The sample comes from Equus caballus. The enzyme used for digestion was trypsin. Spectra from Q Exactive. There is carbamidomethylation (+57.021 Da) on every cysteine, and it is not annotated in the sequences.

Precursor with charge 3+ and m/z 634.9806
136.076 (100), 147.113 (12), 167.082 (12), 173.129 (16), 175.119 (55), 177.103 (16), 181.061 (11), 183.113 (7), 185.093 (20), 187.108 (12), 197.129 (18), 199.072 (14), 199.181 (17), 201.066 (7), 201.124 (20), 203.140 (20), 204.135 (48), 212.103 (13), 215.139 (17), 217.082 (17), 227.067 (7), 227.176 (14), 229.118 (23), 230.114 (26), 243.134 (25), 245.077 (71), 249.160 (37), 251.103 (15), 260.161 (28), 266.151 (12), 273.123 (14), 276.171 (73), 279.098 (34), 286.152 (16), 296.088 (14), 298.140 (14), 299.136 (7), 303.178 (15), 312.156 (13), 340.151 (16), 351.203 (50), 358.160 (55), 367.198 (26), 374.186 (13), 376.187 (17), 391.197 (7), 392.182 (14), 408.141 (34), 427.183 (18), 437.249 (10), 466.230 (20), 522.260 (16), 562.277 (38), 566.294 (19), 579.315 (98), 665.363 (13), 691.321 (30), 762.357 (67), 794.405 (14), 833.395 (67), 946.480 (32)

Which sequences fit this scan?
1. EDLSPSVTQLAAECVQR	secure

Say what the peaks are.
175.119 [y1], 303.178 [y2], 562.277 [y4], 691.321 [y5], 762.357 [y6], 833.395 [y7], 946.480 [y8], 245.077 [b2], 358.160 [b3], 286.152 [y2-NH3], 227.067 [b2-H2O], 340.151 [b3-H2O], 427.183 [b4-H2O], 217.082 [a2]

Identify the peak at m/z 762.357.
m/z 762.357 = y6; the last 6 residues (AECVQR), charge 1+.

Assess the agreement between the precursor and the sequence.
Referenced to the computed m/z of 634.9790, the error is +2.5 ppm.